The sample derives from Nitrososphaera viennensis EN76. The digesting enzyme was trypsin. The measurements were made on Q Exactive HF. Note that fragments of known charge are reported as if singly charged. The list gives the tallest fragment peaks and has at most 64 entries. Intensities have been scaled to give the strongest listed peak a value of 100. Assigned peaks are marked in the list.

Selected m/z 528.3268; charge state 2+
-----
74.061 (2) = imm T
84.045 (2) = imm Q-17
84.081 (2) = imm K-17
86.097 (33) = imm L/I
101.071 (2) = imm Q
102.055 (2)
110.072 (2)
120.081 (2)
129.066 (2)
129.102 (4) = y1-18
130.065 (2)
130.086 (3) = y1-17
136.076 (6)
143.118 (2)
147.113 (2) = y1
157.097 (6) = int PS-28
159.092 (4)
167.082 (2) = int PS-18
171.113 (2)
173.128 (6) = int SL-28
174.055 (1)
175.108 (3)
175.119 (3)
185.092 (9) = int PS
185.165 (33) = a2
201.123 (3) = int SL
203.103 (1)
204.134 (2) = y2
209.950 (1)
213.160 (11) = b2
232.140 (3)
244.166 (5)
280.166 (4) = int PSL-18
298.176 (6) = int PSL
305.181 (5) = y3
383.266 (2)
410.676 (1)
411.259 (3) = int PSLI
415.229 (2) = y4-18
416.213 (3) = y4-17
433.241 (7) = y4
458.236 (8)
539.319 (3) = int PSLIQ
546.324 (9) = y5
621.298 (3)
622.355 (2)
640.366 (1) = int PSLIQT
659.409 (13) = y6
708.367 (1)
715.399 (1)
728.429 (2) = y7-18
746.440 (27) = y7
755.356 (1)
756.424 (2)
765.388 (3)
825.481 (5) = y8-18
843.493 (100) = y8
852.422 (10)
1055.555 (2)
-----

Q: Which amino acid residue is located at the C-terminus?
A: Lysine, i.e. K.

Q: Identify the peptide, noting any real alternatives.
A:
- IVPSLIQTGK (confidence 99%)